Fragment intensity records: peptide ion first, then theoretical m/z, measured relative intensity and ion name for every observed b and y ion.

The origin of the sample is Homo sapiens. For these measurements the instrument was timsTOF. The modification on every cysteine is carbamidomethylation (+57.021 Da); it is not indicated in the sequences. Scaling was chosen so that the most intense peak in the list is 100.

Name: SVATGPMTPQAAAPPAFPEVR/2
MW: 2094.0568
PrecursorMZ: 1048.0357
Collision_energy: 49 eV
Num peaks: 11
416.214 56 b5
500.283 44 y4
745.355 100 b8
815.441 26 y7
912.494 31 y8
983.531 7 y9
1041.503 61 b11
1054.568 7 y10
1125.605 47 y11
1253.664 46 y12
1350.716 38 y13

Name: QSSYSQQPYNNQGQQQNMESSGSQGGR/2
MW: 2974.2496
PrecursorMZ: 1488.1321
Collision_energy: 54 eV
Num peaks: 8
561.274 60 y6
681.284 32 b6
735.338 63 y8
809.342 100 b7
864.381 44 y9
1069.458 48 b9
1109.464 50 y11
1183.501 39 b10

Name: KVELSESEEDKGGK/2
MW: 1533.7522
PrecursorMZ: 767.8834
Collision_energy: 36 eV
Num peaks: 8
504.278 100 y5
557.329 87 b5
686.372 94 b6
849.395 84 y8
978.437 61 y9
1065.469 70 y10
1146.516 33 b10
1178.554 42 y11

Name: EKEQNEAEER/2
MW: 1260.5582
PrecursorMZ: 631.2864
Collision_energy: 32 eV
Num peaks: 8
387.187 86 b3
433.204 100 y3
504.241 58 y4
747.327 75 y6
758.332 23 b6
875.385 63 y7
1004.428 46 y8
1087.454 71 b9

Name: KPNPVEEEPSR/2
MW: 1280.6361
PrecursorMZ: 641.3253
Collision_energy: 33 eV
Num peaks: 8
359.204 96 y3
617.289 100 y5
665.362 62 b6
746.332 21 y6
794.404 11 b7
942.453 40 y8
1056.496 32 y9
1153.548 21 y10

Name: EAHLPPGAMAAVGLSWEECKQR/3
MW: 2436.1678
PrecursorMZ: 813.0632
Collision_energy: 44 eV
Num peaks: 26
338.146 94 b3
387.201 72 b8++
451.230 56 b4
452.721 38 b9++
523.758 100 b11++
548.283 34 b5
561.753 56 y8++
591.303 62 y4
618.296 85 y9++
646.806 66 y10++
701.861 59 b15++
702.357 39 b7
720.346 41 y5
731.859 77 y12++
773.394 15 b8
832.898 14 y14++
849.388 45 y6
904.435 21 b9
945.453 91 y17++
975.472 35 b10
993.980 72 y18++
1035.468 13 y7
1046.509 43 b11
1122.500 45 y8
1202.599 36 b13
1292.605 7 y10

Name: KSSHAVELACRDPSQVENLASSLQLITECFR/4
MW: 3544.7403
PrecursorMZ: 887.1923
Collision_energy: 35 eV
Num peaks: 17
322.187 34 y2
440.225 29 b4
482.218 39 y3
611.261 64 y4
677.830 44 b12++
712.308 96 y5
726.357 48 b13++
825.392 52 y6
833.902 36 b15++
938.476 45 y7
940.483 36 y16++
947.957 29 b17++
1048.028 68 y18++
1061.521 100 b19++
1066.535 15 y8
1097.039 70 b20++
1240.614 16 b23++

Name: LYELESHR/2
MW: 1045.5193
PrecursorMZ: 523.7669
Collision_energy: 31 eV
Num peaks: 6
399.210 51 y3
406.197 47 b3
528.253 43 y4
641.337 31 y5
770.379 100 y6
933.442 33 y7

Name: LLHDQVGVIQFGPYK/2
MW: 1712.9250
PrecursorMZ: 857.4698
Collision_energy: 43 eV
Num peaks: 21
310.176 57 y2
364.234 100 b3
407.229 77 y3
464.250 7 y4
479.261 85 b4
607.320 49 b5
611.319 68 y5
706.388 52 b6
739.377 52 y6
763.410 62 b7
852.461 46 y7
862.478 64 b8
975.562 7 b9
1008.551 37 y9
1103.621 39 b10
1107.620 41 y10
1235.678 28 y11
1250.689 21 b11
1307.711 44 b12
1350.705 34 y12
1487.764 20 y13

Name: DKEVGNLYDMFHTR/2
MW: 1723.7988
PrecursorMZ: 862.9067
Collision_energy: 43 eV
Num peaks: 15
244.129 74 b2
373.172 23 b3
472.240 98 b4
529.262 67 b5
560.294 64 y4
691.334 94 y5
806.361 54 y6
969.425 33 y7
1034.479 70 b9
1082.509 100 y8
1196.552 35 y9
1253.573 60 y10
1312.588 26 b11
1352.642 57 y11
1481.684 65 y12